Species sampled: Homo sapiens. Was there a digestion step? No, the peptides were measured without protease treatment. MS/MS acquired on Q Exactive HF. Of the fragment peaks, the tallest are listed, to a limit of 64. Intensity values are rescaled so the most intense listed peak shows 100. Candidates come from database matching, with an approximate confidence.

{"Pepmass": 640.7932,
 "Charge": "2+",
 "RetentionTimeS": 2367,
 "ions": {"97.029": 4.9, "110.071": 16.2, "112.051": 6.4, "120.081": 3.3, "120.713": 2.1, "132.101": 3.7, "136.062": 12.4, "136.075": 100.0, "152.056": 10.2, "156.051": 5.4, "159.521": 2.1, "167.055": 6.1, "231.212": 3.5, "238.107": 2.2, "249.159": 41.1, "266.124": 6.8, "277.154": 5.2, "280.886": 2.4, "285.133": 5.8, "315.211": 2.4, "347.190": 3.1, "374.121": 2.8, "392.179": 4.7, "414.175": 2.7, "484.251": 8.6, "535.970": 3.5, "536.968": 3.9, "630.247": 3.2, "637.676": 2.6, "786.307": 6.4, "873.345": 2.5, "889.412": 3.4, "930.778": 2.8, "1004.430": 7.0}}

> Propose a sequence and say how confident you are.
YLDEEFHQSL
Confidence: 0.99

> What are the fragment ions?
132.10: y1+, 347.19: y3+, 484.25: y4+, 889.41: y7+, 1004.43: y8+, 277.15: b2+, 392.18: b3+, 249.16: a2+, 266.12: HQ internal, 285.13: FH internal, 374.12: DEE internal, 414.18: EFH internal, 110.07: imm(H), 120.08: imm(F), 136.08: imm(Y)